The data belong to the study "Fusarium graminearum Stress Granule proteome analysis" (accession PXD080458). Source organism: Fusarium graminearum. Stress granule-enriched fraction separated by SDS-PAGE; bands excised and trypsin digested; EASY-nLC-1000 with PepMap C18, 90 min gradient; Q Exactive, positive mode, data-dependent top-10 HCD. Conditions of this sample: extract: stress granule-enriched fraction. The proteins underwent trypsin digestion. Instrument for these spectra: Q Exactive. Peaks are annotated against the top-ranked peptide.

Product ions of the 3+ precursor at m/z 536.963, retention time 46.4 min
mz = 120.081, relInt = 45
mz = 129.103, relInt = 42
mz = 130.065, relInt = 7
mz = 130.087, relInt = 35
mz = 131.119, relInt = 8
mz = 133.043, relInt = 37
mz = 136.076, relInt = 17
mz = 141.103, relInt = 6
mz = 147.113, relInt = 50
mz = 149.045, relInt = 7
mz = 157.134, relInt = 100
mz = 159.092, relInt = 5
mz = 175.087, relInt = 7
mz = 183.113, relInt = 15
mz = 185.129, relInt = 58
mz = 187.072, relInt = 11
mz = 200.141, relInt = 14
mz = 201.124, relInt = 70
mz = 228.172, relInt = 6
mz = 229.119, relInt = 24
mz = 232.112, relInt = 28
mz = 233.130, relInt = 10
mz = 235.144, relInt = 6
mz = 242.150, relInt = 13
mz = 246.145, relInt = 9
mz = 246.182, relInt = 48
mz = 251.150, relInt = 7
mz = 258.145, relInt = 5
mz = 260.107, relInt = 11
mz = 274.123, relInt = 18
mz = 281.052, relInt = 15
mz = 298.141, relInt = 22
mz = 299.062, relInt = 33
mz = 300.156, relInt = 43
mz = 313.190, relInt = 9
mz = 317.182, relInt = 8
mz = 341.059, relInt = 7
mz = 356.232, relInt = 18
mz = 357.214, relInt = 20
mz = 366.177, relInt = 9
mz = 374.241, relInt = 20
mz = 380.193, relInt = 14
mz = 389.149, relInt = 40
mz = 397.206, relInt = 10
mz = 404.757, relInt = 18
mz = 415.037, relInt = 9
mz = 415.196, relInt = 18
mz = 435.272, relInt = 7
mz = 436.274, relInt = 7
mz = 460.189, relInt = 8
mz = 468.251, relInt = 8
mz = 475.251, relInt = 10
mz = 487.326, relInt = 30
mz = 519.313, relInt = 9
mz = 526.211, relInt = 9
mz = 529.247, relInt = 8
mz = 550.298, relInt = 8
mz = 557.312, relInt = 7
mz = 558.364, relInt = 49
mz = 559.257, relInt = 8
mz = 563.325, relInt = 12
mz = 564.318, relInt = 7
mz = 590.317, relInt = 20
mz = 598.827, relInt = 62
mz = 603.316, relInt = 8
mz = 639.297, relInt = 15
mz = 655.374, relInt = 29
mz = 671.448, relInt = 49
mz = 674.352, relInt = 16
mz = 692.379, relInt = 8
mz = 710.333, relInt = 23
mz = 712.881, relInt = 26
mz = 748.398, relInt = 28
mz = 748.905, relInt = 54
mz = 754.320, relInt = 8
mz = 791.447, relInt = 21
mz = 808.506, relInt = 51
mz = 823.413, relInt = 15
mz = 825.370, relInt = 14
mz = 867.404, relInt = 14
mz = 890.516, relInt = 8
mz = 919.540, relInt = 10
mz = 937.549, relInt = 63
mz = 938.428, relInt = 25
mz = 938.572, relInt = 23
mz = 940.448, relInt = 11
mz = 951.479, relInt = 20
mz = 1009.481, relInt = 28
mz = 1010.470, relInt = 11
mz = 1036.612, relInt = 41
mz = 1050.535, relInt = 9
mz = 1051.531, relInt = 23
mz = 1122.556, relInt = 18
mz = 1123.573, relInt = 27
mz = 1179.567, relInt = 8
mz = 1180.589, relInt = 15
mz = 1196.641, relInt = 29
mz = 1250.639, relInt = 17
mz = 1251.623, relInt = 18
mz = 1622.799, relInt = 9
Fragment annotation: {"157.134": "a2", "201.124": "DI-CO internal", "937.549": "y8", "598.827": "y10^2", "185.129": "b2", "808.506": "y7", "147.113": "y1", "558.364": "y5", "671.448": "y6", "246.182": "y2", "300.156": "b3", "129.103": "y1-H2O", "1036.612": "y9", "389.149": "DIC[Carbamidomethyl] internal", "133.043": "Imm-C(cam)", "130.087": "y1-NH3", "487.326": "y4", "655.374": "y11^2", "1196.641": "y10", "748.398": "y13^2", "232.112": "C[Carbamidomethyl]V-CO internal", "712.881": "y12^2", "938.428": "b8", "229.119": "DI internal", "1051.531": "b9", "357.214": "y3-NH3", "590.317": "y10-NH3^2", "374.241": "y3", "1122.556": "b10", "404.757": "y7^2", "356.232": "y3-H2O", "274.123": "IC[Carbamidomethyl] internal", "380.193": "EHL internal", "242.150": "LQ internal", "260.107": "C[Carbamidomethyl]V internal", "187.072": "AD internal", "919.540": "y8-H2O", "526.211": "C[Carbamidomethyl]VEH internal", "313.190": "ALQ internal", "366.177": "VEH internal", "460.189": "ADIC[Carbamidomethyl] internal", "435.272": "HLAL internal", "251.150": "HL internal", "228.172": "y2-H2O"}
Putative peptide: IADIC[Carbamidomethyl]VEHLALQVK
Reliability: confident
Modifications: carbamidomethylation on C5 | Formula: C71H121N19O21S | Calculated mass: 1607.8705 Da | Matched intensity: 63% | Bonds covered: 13 of 13 | From protein: Uroporphyrinogen decarboxylase (FUG_LOCUS580641, A0A2H3FUA0) | Protein positions: 194-207 | Measured neutral mass: 1607.867 Da | Stretches of unproven order: none